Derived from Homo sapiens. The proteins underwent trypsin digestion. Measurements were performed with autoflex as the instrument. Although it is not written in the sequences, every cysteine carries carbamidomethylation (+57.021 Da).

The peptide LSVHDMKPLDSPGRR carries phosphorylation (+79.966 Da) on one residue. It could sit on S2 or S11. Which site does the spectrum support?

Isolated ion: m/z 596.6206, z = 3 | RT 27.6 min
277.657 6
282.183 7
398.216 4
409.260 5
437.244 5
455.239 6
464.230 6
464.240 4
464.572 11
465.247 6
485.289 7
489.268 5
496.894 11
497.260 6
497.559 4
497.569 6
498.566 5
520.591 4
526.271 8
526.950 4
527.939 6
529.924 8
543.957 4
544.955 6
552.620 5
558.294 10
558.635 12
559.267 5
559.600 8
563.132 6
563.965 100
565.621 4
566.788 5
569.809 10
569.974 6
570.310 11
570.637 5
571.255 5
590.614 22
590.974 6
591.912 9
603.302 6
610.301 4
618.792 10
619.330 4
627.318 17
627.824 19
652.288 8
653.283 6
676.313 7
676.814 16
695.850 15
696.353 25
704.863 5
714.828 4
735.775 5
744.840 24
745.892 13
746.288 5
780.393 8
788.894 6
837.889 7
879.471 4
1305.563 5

Supporting ion data: y10++ at 618.792, y11++ at 676.313 and y12++ at 744.840. Fit: S11, not S2. The peptide is LSVHDMKPLDS(ph)PGRR, with the modification on S11.

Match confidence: 99%
Fragment assignments: 277.657 [y5-H3PO4++], 282.183 [b3-H2O], 437.244 [b4], 485.289 [y4], 496.894 [y12+++], 563.965 [p-H3PO4+++], 569.809 [y10-H3PO4++], 570.310 [y10-H3PO4++ isotope], 590.614 [p-H2O+++], 603.302 [b11-H3PO4++], 618.792 [y10++], 627.318 [y11-H3PO4++], 627.824 [y11-H3PO4++ isotope], 652.288 [y5], 676.313 [y11++], 695.850 [y12-H3PO4++], 696.353 [y12-H3PO4++ isotope], 744.840 [y12++], 788.894 [y14-H3PO4++], 837.889 [y14++], 879.471 [y8-H3PO4]